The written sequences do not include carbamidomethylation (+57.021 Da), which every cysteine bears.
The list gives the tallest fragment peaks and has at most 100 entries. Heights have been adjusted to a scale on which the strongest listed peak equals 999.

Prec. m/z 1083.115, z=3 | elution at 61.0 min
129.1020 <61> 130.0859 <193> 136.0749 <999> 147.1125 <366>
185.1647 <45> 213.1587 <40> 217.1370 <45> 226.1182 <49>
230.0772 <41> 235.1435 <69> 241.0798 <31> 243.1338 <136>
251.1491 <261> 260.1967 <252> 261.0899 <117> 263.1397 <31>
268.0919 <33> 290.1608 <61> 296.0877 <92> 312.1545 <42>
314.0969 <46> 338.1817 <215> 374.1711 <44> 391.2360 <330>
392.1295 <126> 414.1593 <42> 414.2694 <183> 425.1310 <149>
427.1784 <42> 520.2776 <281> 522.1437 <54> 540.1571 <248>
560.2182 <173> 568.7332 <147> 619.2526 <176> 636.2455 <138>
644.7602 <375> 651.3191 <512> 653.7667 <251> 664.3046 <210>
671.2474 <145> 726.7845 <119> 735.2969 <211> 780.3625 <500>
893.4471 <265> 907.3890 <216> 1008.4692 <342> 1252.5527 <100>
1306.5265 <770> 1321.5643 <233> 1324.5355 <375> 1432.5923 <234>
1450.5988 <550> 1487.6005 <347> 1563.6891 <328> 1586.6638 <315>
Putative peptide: HLSPNDNENDTSYVIES[+79.9663]DEDLEMEMLK
Certainty: almost certain
Chemical formula: C131H204N33O57PS2
Theoretical neutral mass: 3246.3258 Da
Matched intensity: 82%
From protein: Bifunctional 3'-5' exonuclease/ATP-dependent helicase WRN (WRN, Q14191)
Organism: Homo sapiens
Stretches of unproven order: H1-L2, P4-D6, N7-E8, N9-D10, I15-S17, D18-E19
Fragment assignments: 147.1125: y1; 260.1967: y2; 391.2360: y3; 520.2776: y4; 651.3191: y5; 780.3625: y6; 893.4471: y7; 1008.4692: y8; 1252.5527: y10; 251.1491: b2; 338.1817: b3; 664.3046: b6; 907.3890: b8; 568.7332: b10²⁺; 619.2526: b11²⁺; 1324.5355: b12; 1487.6005: b13; 1586.6638: b14; 129.1020: y1-H2O; 130.0859: y1-NH3; 1321.5643: y11-H3PO4; 1450.5988: y12-H3PO4; 1563.6891: y13-H3PO4; 560.2182: b10-NH3²⁺; 1306.5265: b12-H2O; 653.7667: b12-H2O²⁺; 735.2969: b13-H2O²⁺; 185.1647: int(VI-CO); 213.1587: int(VI); 230.0772: int(ND); 235.1435: int(YV-CO); 243.1338: int(IE); 261.0899: int(EM); 263.1397: int(YV); 374.1711: int(LEM); 392.1295: int(MEM); 414.1593: int(SPND); 136.0749: Y immonium

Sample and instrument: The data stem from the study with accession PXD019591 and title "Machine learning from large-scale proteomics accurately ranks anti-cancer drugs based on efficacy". The sample under study is from Homo sapiens. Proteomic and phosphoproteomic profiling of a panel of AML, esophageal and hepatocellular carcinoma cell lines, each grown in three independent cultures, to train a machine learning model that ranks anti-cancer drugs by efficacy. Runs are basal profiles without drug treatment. Sample details: material: cancer cell line. The digestion used trypsin. Instrument | Q Exactive Plus.